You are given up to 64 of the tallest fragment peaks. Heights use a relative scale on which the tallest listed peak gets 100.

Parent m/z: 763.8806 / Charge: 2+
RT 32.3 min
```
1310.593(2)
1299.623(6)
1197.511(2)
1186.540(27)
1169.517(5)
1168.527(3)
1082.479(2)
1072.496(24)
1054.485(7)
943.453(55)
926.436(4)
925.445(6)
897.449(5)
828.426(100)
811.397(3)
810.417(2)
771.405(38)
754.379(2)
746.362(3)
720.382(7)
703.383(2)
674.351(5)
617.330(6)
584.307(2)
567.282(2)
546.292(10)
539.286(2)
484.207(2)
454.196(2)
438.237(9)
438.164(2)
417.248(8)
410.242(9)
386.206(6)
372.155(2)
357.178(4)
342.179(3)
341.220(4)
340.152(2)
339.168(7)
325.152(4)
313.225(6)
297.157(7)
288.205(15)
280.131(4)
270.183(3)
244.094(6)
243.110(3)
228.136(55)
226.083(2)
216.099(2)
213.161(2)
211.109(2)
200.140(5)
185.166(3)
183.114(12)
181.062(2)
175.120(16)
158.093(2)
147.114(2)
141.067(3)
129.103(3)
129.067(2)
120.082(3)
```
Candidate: AGVLNEN(deam)GPGAEELR [very high]
Modified residues: deamidation on N7
Mass error: +6.2 ppm
Share of listed intensity explained: 83%
Cleavages seen: 13 of 14
Species: Homo sapiens
Neutral mass: 1525.747 Da
Stretches of unproven order: A1-G2
Fragment annotation: 129.07 is b2, 158.09 is y1-17, 175.12 is y1, 185.17 is int VL-28, 200.14 is a3, 213.16 is int VL, 216.10 is int NE-28, 226.08 is int NE-18, 228.14 is b3, 244.09 is int NE, 270.18 is int GVL, 288.21 is y2, 313.23 is a4, 339.17 is int LNE-18, 341.22 is b4, 357.18 is int LNE, 386.21 is y7(2+), 417.25 is y3, 438.24 is b5-17, 484.21 is int PGAEE, 546.29 is y4, 567.28 is b6-17, 584.31 is b6, 617.33 is y5, 674.35 is y6, 754.38 is y7-17, 771.41 is y7, 810.42 is y8-18, 811.40 is y8-17, 828.43 is y8, 925.45 is y9-18, 943.45 is y9, 1054.49 is y10-18, 1072.50 is y10, 1168.53 is y11-18, 1169.52 is y11-17, 1186.54 is y11, 1299.62 is y12

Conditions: Sample organism: Homo sapiens. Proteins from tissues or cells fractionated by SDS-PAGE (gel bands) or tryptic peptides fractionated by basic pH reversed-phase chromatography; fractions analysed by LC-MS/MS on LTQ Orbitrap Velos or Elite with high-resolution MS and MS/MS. Experimental condition: clinical group: histologically normal; time: adult; material: liver; extract: basic reversed-phase peptide fractionation; method: basic reversed-phase fractionation, LTQ Orbitrap Velos; fraction: 04. Note that fragmentation was by HCD.